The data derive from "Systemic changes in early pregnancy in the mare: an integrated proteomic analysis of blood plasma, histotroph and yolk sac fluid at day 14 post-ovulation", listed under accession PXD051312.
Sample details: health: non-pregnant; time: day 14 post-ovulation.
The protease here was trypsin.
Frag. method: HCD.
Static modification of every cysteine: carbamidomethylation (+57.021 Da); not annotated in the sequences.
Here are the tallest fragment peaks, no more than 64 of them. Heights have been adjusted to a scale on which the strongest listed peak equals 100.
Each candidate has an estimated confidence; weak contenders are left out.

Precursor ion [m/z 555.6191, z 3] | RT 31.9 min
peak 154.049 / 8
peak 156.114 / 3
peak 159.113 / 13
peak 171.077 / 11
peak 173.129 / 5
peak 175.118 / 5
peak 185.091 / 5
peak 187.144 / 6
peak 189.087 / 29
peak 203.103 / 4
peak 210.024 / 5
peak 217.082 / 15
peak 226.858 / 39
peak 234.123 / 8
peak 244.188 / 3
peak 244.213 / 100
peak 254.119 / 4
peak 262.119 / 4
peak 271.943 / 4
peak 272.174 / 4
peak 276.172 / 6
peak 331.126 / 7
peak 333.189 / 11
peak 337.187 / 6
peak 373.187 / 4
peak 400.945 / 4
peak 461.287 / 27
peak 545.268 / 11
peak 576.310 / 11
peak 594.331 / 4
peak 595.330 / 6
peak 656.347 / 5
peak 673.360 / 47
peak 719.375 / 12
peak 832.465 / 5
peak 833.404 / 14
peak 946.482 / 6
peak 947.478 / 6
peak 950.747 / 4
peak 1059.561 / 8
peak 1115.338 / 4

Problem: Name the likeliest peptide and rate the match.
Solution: SENFKLLCPDGTRK 99%

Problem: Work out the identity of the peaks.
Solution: y6 = 673.360, a2 = 189.087, y4 = 461.287, b2 = 217.082, y7 = 833.404, b6 = 719.375, b9^2+ = 545.268, y5 = 576.310, internal NF-28 = 234.123, y9 = 1059.561, b3 = 331.126, y8 iso1 = 947.478, y6^2+ = 337.187, internal FK = 276.172, y8 = 946.482, y6-17 = 656.347, b7 = 832.465, y10^2+ = 594.331, internal NF = 262.119